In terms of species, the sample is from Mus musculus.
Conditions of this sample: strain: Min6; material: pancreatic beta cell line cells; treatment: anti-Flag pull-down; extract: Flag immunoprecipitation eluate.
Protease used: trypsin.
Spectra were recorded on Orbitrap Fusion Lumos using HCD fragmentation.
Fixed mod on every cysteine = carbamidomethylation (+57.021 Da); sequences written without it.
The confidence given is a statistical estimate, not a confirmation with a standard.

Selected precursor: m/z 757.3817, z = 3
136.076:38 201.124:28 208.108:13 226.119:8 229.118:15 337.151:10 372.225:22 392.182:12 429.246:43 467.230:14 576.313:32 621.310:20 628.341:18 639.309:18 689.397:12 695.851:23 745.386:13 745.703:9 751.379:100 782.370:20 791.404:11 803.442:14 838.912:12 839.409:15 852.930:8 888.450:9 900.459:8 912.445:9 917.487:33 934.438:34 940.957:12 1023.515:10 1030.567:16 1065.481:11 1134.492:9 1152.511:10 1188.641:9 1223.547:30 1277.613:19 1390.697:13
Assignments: y_3 +PQK = 372.225, y_4 +G = 429.246, y_5 +F = 576.313, y_6 +L = 689.397, y_7 +N = 803.442, y_8 +N = 917.487, y_9 +L = 1030.567, y_11 +SA = 1188.641, b_2 +QP = 226.119, y_8-17 = 900.459, b_2-18 = 208.108, b_3-17 = 337.151, b_5-17 = 621.310, b_8-17 = 934.438, b_8-18^2 = 467.230, b_9-17 = 1065.481, b_10-17 = 1152.511, b_11-17 = 1223.547, b_14-18^2 = 782.370, b_15-18^2 = 838.912, b_15-17^2 = 839.409, b_16-18^2 = 912.445, b_17-18^2 = 940.957, parent-18^3 = 751.379
Proposed peptide: QPQQRPTDMSALNNLFGPQK
Match confidence: high, 90%
Mods: none
Elemental formula: C97H156N30O31S
Mass error: -1.8 ppm
Intensity explained: 67%
Cleavages seen: 9 of 19
Protein match: SCY1-like protein 2 (Scyl2, Q8CFE4)
Species: Mus musculus
Order not fixed by the main ion series: Q1-P2, Q3-M9, S10-A11, P18-K20